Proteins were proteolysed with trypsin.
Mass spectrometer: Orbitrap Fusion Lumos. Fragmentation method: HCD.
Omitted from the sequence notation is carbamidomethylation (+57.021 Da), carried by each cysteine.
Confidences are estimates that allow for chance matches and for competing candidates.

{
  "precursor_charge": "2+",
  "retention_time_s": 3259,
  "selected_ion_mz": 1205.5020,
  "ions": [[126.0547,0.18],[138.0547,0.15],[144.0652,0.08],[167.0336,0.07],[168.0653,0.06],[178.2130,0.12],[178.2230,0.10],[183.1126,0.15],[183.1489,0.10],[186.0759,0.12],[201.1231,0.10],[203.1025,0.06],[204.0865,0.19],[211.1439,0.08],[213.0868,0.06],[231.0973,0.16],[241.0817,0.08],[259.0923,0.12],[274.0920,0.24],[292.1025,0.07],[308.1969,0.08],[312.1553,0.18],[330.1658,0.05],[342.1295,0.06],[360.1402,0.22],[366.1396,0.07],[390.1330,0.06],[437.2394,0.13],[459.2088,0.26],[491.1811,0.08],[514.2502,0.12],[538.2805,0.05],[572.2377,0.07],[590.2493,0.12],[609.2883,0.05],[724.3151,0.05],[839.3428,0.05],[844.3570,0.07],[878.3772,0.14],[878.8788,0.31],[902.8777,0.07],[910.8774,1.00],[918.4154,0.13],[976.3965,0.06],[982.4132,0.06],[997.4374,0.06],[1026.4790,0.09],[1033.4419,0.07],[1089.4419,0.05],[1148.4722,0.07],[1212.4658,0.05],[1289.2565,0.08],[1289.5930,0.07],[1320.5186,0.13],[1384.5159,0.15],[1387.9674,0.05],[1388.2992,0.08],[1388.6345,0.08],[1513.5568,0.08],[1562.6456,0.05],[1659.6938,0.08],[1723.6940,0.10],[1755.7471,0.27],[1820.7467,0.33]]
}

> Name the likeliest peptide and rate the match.
VTEEMPPLEGDDDTSRM[Oxidation]EEVD (99%)

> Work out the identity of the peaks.
y8+ 982.4132 | y10+ 1212.4658 | y12+ 1384.5159 | y13+ 1513.5568 | y15+ 1723.6940 | y16+ 1820.7467 | y16++ 910.8774 | y17++ 976.3965 | b2+ 201.1231 | b3+ 330.1658 | b4+ 459.2088 | b5+ 590.2493 | b9+ 1026.4790 | b19++ 1089.4419 | y8-CH4SO+ 918.4154 | y9-CH4SO+ 1033.4419 | y10-CH4SO+ 1148.4722 | y12-CH4SO+ 1320.5186 | y14-CH4SO+ 1562.6456 | y15-CH4SO+ 1659.6938 | y16-CH4SO++ 878.8788 | b2-H2O+ 183.1126 | b3-H2O+ 312.1553 | b5-H2O+ 572.2377 | b16-NH3+ 1755.7471 | b16-NH3++ 878.3772 | int PL-CO 183.1489 | int TE-CO 203.1025 | int PL 211.1439 | int TE-H2O 213.0868 | int TE 231.0973 | int EE-H2O 241.0817 | int EE 259.0923 | int PPL 308.1969 | int TEE-H2O 342.1295 | int TEE 360.1402 | int EEM 390.1330 | int PPLE 437.2394 | int TEEM 491.1811 | int PPLEGD 609.2883

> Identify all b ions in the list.
b2, b3, b4, b5, b9 and b19.

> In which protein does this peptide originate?
Heat shock protein HSP 90-alpha (HSP90AA1, P07900, Homo sapiens), residues 712 to 732; the same sequence is also encoded elsewhere (other genes: 1).

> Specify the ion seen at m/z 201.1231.
The signal at m/z 201.1231 is annotated b2+: the first 2 residues (VT), charge 1+.